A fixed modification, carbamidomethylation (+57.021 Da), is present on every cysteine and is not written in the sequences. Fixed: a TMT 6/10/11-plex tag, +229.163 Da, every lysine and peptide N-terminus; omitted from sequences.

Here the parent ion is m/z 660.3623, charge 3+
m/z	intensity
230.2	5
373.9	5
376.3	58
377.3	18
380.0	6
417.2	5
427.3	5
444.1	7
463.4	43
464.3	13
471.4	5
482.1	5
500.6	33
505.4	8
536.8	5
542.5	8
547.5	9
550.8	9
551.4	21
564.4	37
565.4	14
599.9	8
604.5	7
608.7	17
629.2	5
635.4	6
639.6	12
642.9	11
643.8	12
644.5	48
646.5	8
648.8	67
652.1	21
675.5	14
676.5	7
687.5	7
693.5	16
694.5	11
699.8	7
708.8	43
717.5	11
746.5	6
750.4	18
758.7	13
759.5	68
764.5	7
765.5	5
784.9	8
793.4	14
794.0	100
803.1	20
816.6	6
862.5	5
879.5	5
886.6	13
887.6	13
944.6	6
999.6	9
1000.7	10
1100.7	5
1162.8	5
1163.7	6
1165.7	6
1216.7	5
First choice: AGISEAQLTDAETSK [confident, 99%]
Modifications: only the fixed ones; Monoisotopic mass: 1978.0624 Da; Error: +1.3 ppm; Backbone bonds with an ion: 10 of 14; Protein: Actin nucleation-promoting factor WAS (WAS, P42768); Location: 274-288; Organism: Homo sapiens; Observed mass: 1978.065 Da
Assignments: 376.3 -> y1 +K, 463.4 -> y2 +S, 564.4 -> y3 +T, 693.5 -> y4 +E, 764.5 -> y5 +A, 879.5 -> y6 +D, 471.4 -> b3 +AGI, 687.5 -> b5 +SE, 886.6 -> b7 +AQ, 999.6 -> b8 +L, 500.6 -> b8(2+), 1100.7 -> b9 +T, 550.8 -> b9(2+), 608.7 -> b10(2+) +D, 643.8 -> b11(2+) +A, 708.8 -> b12(2+) +E, 675.5 -> y4-18, 862.5 -> y6-17, 793.4 -> b14-18(2+), 547.5 -> y8(2+) or y3-17, 377.3 -> y1+i, 464.3 -> y2+i, 565.4 -> y3+i

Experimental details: Organism(s): Homo sapiens. Sample conditions: run type: fraction series; strain: Jurkat; material: cells; health: T-cell acute lymphoblastic leukemia cell line; time: 4 hours; tmt channels: vehicle (DMSO) x3, ALV1 1 µM, ALV2 1 µM; fraction: 13. Peptides were produced with trypsin as the protease. Measured on Orbitrap Fusion Lumos (CID). The fragment scans are low resolution (about ±0.5 m/z).